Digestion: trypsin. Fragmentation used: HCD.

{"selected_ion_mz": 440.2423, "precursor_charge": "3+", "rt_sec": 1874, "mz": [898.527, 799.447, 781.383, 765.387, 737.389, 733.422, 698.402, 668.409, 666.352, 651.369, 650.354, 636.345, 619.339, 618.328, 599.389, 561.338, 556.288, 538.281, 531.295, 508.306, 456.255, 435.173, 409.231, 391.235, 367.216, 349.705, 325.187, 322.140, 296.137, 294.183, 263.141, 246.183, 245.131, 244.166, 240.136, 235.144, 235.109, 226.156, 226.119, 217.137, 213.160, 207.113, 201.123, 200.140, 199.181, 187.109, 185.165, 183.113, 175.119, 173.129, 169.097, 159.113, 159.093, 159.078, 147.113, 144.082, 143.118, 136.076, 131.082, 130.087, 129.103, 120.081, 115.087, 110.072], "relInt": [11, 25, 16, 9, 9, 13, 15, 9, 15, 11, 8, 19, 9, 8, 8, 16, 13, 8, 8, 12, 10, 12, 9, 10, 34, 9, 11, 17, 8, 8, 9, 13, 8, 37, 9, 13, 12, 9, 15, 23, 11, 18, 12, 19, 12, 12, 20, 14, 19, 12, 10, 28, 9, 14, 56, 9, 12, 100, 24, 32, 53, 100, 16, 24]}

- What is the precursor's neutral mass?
  Computed: 1317.705 Da. Method: (m/z − 1.00728) × 3.

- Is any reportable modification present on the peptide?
  Modifications to report: none.

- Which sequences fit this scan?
  VSAYVTHGIFPK (99%)

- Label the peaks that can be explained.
    110.07 immonium H
  120.08 immonium F
  129.10 y1-18
  130.09 y1-17
  131.08 int(SA-28)
  136.08 immonium Y
  147.11 y1
  159.08 int(SA)
  159.11 a2
  169.10 b2-18
  173.13 int(VT-28)
  183.11 int(VT-18)
  187.11 b2
  201.12 int(VT)
  207.11 int(AY-28)
  226.16 y2-18
  235.11 int(AY)
  235.14 int(YV-28)
  240.14 b3-18
  244.17 y2
  245.13 int(FP)
  263.14 int(YV)
  296.14 int(THG)
  322.14 int(SAY)
  349.71 y6^2
  391.24 y3
  531.30 y9^2
  538.28 b10^2
  561.34 y5
  698.40 y6
  799.45 y7
  898.53 y8

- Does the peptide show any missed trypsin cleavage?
  There are none.

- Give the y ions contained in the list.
  y1, y2, y3, y5, y6, y7, y8 and y9.

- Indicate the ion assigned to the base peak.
  The signal at m/z 120.081 is annotated immonium F: the immonium ion of phenylalanine.